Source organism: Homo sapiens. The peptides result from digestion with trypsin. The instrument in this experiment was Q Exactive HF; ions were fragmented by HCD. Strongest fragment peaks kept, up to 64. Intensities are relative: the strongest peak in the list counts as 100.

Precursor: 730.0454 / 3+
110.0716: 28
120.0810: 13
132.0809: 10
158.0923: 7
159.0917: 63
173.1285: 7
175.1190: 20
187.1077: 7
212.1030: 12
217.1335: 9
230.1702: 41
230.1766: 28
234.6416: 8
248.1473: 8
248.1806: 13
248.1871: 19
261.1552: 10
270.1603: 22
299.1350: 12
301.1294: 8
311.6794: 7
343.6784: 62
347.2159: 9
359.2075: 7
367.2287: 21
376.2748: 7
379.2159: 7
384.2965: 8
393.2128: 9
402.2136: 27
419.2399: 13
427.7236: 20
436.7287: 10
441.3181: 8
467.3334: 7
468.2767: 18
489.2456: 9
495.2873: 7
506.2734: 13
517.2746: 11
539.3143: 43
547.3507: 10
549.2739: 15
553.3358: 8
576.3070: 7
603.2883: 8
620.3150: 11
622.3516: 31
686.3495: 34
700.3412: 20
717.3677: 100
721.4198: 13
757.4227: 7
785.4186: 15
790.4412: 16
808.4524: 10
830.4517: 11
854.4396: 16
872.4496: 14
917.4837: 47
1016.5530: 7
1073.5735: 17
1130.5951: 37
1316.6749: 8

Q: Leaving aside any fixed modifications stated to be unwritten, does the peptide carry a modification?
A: Yes (a TMT 6/10/11-plex tag on the N-terminus and oxidation on M4).

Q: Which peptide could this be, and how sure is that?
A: (tmt)-HTAM(ox)VSWGGVSIPNSPFR
Assignment confidence: 99%

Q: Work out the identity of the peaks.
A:
mz,ion
175.1190,y1
419.2399,y3
506.2734,y4
620.3150,y5
717.3677,y6
830.4517,y7
917.4837,y8
1016.5530,y9
1073.5735,y10
1130.5951,y11
1316.6749,y12
367.2287,b1
468.2767,b2
234.6416,b2++
539.3143,b3
270.1603,b3++
686.3495,b4
343.6784,b4++
785.4186,b5
393.2128,b5++
872.4496,b6
436.7287,b6++
158.0923,y1-NH3
402.2136,y3-NH3
489.2456,y4-NH3
603.2883,y5-NH3
700.3412,y6-NH3
261.1552,b3-H2O++
622.3516,b4-CH4SO
721.4198,b5-CH4SO
808.4524,b6-CH4SO
854.4396,b6-H2O
427.7236,b6-H2O++
549.2739,b8-H2O++
757.4227,a5
187.1077,int. VS
212.1030,int. PN
299.1350,int. PNS
301.1294,int. WGG
110.0716,imm H
120.0810,imm F
159.0917,imm W
230.1702,tag ion

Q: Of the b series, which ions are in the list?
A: b1, b2, b3, b4, b5 and b6.

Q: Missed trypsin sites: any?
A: It has none.